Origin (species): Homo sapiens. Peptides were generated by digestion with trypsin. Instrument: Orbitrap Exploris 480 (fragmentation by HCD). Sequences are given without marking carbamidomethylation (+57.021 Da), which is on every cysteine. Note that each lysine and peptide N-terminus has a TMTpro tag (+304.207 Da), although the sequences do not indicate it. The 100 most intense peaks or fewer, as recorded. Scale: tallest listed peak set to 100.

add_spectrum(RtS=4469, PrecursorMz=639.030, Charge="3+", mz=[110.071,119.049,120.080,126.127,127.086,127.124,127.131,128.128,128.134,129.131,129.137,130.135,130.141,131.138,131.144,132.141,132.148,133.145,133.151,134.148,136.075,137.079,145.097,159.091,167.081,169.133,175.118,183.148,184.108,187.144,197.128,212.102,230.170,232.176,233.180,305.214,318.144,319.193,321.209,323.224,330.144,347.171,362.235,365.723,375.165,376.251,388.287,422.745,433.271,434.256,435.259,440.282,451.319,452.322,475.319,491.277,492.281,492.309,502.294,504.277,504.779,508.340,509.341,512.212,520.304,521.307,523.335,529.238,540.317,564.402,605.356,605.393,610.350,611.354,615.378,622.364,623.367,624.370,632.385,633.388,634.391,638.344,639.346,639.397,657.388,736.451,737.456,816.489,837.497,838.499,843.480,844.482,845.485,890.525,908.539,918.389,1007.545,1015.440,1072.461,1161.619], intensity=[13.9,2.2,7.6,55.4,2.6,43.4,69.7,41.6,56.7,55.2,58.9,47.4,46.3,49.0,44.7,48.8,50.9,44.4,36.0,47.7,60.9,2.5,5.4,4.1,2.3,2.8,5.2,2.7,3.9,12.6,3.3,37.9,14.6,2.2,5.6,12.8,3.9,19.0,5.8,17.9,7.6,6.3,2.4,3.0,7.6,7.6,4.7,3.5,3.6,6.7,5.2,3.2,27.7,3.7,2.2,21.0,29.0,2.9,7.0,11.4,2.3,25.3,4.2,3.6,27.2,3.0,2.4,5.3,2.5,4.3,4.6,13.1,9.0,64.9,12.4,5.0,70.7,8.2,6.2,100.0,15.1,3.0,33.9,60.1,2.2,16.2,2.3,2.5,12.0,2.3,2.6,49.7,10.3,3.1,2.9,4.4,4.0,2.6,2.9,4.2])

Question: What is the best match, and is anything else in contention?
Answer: {"AGSLPNYATIN(deam)GK": "very strong"}

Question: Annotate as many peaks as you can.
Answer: tag reporter = 126.127 | tag reporter = 127.124 | tag reporter = 127.131 | tag reporter = 128.128 | tag reporter = 128.134 | tag reporter = 129.131 | tag reporter = 129.137 | tag reporter = 130.135 | tag reporter = 130.141 | tag reporter = 131.138 | tag reporter = 131.144 | tag reporter = 132.141 | tag reporter = 132.148 | tag reporter = 133.145 | tag reporter = 133.151 | tag reporter = 134.148 | immonium Y = 136.075 | immonium Y M+1 = 137.079 | int PN-CO = 184.108 | int PN = 212.102 | tag ion = 305.214 | int PNY = 375.165 | b1 = 376.251 | b2 = 433.271 | y1 = 451.319 | y1 M+1 = 452.322 | a3 = 492.309 | b3-H2O = 502.294 | y2 = 508.340 | y2 M+1 = 509.341 | b3 = 520.304 | b3 M+1 = 521.307 | y3-H2O = 605.356 | a4 = 605.393 | b4-H2O = 615.378 | y3 = 623.367 | y3 M+1 = 624.370 | b4 = 633.388 | b4 M+1 = 634.391 | y4 = 736.451 | y4 M+1 = 737.456 | a6 = 816.489 | y5 = 837.497 | y5 M+1 = 838.499 | b6 = 844.482 | b6 M+1 = 845.485 | y6-H2O = 890.525 | y6 = 908.539 | b7 = 1007.545 | b9-H2O = 1161.619